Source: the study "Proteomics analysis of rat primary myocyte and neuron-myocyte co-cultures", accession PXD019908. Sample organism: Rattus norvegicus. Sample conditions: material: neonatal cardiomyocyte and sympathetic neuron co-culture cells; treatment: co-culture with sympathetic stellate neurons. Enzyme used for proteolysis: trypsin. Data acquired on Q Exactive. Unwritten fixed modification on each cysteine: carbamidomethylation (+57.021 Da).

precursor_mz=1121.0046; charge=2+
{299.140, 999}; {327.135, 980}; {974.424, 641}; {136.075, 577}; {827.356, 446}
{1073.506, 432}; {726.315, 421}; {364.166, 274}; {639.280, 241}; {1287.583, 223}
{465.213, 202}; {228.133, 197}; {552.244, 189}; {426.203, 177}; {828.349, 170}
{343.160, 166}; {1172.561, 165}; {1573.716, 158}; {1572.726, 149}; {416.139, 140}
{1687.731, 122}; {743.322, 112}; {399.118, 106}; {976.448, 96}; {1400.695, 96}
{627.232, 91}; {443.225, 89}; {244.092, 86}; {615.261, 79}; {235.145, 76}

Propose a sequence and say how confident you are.
- YYVQDGDLDVVFTSSSTCGK (confident, 99%)

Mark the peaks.
136.075 = imm(Y) | 228.133 = int. VQ | 244.092 = int. QD | 299.140 = a2 | 327.135 = b2 | 343.160 = int. VQD | 364.166 = y3 | 416.139 = int. QDGD | 426.203 = b3 | 465.213 = y4 | 552.244 = y5 | 639.280 = y6 | 726.315 = b6 | 827.356 = y8 | 974.424 = y9 | 1073.506 = y10 | 1172.561 = y11 | 1287.583 = y12 | 1400.695 = y13 | 1572.726 = y15 | 1573.716 = y15 isotope | 1687.731 = y16

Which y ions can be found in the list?
y3, y4, y5, y6, y8, y9, y10, y11, y12, y13, y15 and y16.